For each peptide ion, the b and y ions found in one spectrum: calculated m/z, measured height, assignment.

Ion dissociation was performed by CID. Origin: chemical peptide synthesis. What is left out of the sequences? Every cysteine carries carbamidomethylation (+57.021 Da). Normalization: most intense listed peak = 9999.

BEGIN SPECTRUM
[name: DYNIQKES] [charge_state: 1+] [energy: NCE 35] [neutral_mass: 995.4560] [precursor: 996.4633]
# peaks
pk 363.187 800 = y3; pk 393.140 1700 = b3; pk 491.246 1100 = y4; pk 506.225 2199 = b4; pk 604.330 500 = y5;
pk 634.283 1200 = b5; pk 718.373 800 = y6; pk 762.378 500 = b6; pk 881.436 3501 = y7; pk 891.421 9999 = b7
END SPECTRUM

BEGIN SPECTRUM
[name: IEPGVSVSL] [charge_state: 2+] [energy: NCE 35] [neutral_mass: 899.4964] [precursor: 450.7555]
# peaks
pk 132.102 400 = y1; pk 219.134 1800 = y2; pk 243.134 700 = b2; pk 318.202 500 = y3; pk 340.187 100 = b3;
pk 397.208 300 = b4; pk 405.234 7402 = y4; pk 496.277 9999 = b5; pk 583.309 600 = b6; pk 658.377 600 = y7;
pk 682.377 1700 = b7; pk 769.409 1600 = b8; pk 787.420 300 = y8
END SPECTRUM

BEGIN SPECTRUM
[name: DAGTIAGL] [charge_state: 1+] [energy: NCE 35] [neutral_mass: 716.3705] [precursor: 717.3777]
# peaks
pk 244.093 200 = b3; pk 260.160 100 = y3; pk 345.140 800 = b4; pk 373.245 1100 = y4; pk 458.225 4299 = b5;
pk 474.292 300 = y5; pk 529.262 9999 = b6; pk 531.314 900 = y6; pk 586.283 4599 = b7; pk 602.351 200 = y7
END SPECTRUM

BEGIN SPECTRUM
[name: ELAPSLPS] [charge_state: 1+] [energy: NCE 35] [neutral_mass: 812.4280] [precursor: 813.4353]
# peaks
pk 316.187 200 = y3; pk 498.256 200 = b5; pk 500.271 2800 = y5; pk 571.309 600 = y6; pk 611.340 9999 = b6;
pk 708.393 100 = b7
END SPECTRUM

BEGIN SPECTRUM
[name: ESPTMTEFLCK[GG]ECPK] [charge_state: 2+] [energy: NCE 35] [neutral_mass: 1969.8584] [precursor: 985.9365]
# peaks
pk 404.196 1600 = y3; pk 415.182 200 = b4; pk 524.749 300 = y7(2+); pk 533.239 1100 = y4; pk 546.223 400 = b5;
pk 647.271 500 = b6; pk 713.329 600 = y10(2+); pk 775.377 1899 = y5; pk 776.313 1200 = b7; pk 778.849 800 = y11(2+);
pk 829.373 300 = y12(2+); pk 864.357 400 = b13(2+); pk 877.899 9999 = y13(2+); pk 912.884 800 = b14(2+); pk 921.415 2300 = y14(2+);
pk 923.382 1000 = b8; pk 935.407 5600 = y6; pk 1036.466 1000 = b9; pk 1048.491 2900 = y7; pk 1195.560 3601 = y8;
pk 1196.496 1600 = b10; pk 1324.602 1999 = y9; pk 1425.650 3000 = y10; pk 1438.634 300 = b11; pk 1556.691 500 = y11;
pk 1567.677 1000 = b12; pk 1657.738 100 = y12; pk 1727.707 900 = b13
END SPECTRUM